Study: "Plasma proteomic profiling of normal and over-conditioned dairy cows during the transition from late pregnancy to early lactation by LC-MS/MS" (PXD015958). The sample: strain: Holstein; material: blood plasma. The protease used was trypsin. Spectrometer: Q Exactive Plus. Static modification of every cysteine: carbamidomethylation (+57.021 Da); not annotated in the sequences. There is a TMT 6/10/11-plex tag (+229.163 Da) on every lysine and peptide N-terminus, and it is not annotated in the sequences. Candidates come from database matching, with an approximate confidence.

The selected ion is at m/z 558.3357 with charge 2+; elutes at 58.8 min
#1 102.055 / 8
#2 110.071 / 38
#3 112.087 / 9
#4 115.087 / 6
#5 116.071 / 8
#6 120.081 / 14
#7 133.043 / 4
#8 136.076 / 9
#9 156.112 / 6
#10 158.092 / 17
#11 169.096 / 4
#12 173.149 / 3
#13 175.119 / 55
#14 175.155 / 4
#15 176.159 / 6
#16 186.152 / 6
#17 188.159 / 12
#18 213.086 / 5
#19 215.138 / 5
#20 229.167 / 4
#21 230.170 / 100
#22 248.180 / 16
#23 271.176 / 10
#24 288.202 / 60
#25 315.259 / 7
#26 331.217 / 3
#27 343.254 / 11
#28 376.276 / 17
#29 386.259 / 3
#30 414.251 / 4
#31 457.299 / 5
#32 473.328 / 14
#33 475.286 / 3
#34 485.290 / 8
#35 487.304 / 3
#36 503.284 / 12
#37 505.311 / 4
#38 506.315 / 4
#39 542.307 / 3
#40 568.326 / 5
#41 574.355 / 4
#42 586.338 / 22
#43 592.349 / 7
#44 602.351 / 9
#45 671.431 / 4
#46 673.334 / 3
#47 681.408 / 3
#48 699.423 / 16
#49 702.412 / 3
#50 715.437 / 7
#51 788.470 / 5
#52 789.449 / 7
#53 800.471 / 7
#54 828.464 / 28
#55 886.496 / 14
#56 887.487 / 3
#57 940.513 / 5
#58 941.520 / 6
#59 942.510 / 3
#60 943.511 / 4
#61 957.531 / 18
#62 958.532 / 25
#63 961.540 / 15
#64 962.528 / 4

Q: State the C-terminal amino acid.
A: Arginine [R].

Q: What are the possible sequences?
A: PSATLELR
Confidence: very strong

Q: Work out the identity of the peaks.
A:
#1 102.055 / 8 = imm(E)
#2 110.071 / 38 = unassigned
#3 112.087 / 9 = imm(R-NH3)
#4 115.087 / 6 = unassigned
#5 116.071 / 8 = unassigned
#6 120.081 / 14 = unassigned
#7 133.043 / 4 = unassigned
#8 136.076 / 9 = unassigned
#9 156.112 / 6 = unassigned
#10 158.092 / 17 = y(1)-NH3
#11 169.096 / 4 = unassigned
#12 173.149 / 3 = unassigned
#13 175.119 / 55 = y(1)
#14 175.155 / 4 = unassigned
#15 176.159 / 6 = unassigned
#16 186.152 / 6 = unassigned
#17 188.159 / 12 = unassigned
#18 213.086 / 5 = unassigned
#19 215.138 / 5 = unassigned
#20 229.167 / 4 = unassigned
#21 230.170 / 100 = cleaved tag
#22 248.180 / 16 = unassigned
#23 271.176 / 10 = y(2)-NH3
#24 288.202 / 60 = y(2)
#25 315.259 / 7 = unassigned
#26 331.217 / 3 = unassigned
#27 343.254 / 11 = unassigned
#28 376.276 / 17 = unassigned
#29 386.259 / 3 = a(2)
#30 414.251 / 4 = b(2)
#31 457.299 / 5 = a(3)
#32 473.328 / 14 = unassigned
#33 475.286 / 3 = unassigned
#34 485.290 / 8 = b(3)
#35 487.304 / 3 = unassigned
#36 503.284 / 12 = unassigned
#37 505.311 / 4 = unassigned
#38 506.315 / 4 = unassigned
#39 542.307 / 3 = unassigned
#40 568.326 / 5 = b(4)-H2O
#41 574.355 / 4 = unassigned
#42 586.338 / 22 = b(4)
#43 592.349 / 7 = unassigned
#44 602.351 / 9 = unassigned
#45 671.431 / 4 = a(5)
#46 673.334 / 3 = unassigned
#47 681.408 / 3 = b(5)-H2O
#48 699.423 / 16 = b(5)
#49 702.412 / 3 = y(6)
#50 715.437 / 7 = unassigned
#51 788.470 / 5 = unassigned
#52 789.449 / 7 = y(7)
#53 800.471 / 7 = a(6)
#54 828.464 / 28 = b(6)
#55 886.496 / 14 = unassigned
#56 887.487 / 3 = unassigned
#57 940.513 / 5 = unassigned
#58 941.520 / 6 = unassigned
#59 942.510 / 3 = unassigned
#60 943.511 / 4 = unassigned
#61 957.531 / 18 = unassigned
#62 958.532 / 25 = unassigned
#63 961.540 / 15 = unassigned
#64 962.528 / 4 = unassigned

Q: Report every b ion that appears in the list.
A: b2, b3, b4, b5 and b6.

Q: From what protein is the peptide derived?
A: Alpha-1B-glycoprotein (A1BG, Q2KJF1), residues 396 to 403.

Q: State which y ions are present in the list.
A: y1, y2, y6 and y7.